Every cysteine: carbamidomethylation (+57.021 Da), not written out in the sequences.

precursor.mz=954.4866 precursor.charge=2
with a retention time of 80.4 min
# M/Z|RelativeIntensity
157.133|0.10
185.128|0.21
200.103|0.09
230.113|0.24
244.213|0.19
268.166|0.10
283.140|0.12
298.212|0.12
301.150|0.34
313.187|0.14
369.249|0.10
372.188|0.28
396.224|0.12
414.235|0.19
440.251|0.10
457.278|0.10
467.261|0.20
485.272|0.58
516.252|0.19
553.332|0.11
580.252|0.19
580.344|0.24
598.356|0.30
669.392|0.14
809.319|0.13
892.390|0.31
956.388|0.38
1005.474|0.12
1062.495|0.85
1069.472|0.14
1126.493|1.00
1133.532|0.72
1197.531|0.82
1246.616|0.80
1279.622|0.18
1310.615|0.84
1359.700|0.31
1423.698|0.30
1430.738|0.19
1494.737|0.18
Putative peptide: LATQAILAGIFNDM(ox)GSGGR (0.99)
Modifications: oxidation on M14
Monoisotopic mass: 1906.9571 Da
Precursor mass error: +0.8 ppm
Explained intensity: 94%
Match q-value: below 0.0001
Source protein: proteasome endopeptidase complex (EHI_148040, C4LSX4)
Protein positions: 181-199
Observed mass: 1906.959 Da
Assigned peaks:
y6 580.25
y8 809.32
y9 956.39
y10 1069.47
y11 1126.49
y12 1197.53
y13 1310.62
y14 1423.70
y15 1494.74
b2 185.13
b4 414.24
b5 485.27
b6 598.36
y6-CH4SO 516.25
y9-CH4SO 892.39
y10-CH4SO 1005.47
y11-CH4SO 1062.50
y12-CH4SO 1133.53
y13-CH4SO 1246.62
y14-CH4SO 1359.70
y15-CH4SO 1430.74
b3-H2O 268.17
b4-H2O 396.22
b5-H2O 467.26
b6-H2O 580.34
a2 157.13
a5 457.28
QA internal 200.10
TQ internal 230.11
ATQ-H2O internal 283.14
AIL internal 298.21
ATQ internal 301.15
QAI internal 313.19
AILA internal 369.25
ATQA internal 372.19

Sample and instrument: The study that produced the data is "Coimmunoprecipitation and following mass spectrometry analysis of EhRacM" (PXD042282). The specimen is from Entamoeba histolytica HM-1:IMSS. The sample: strain: HM-1:IMSS; material: trophozoites; genotype: empty vector (pEhEx-HA mock); treatment: DSP crosslinking; medium: BIS medium; extract: anti-HA co-immunoprecipitation eluate. Proteins were cut into peptides with trypsin. MS/MS acquired on Orbitrap Fusion Lumos.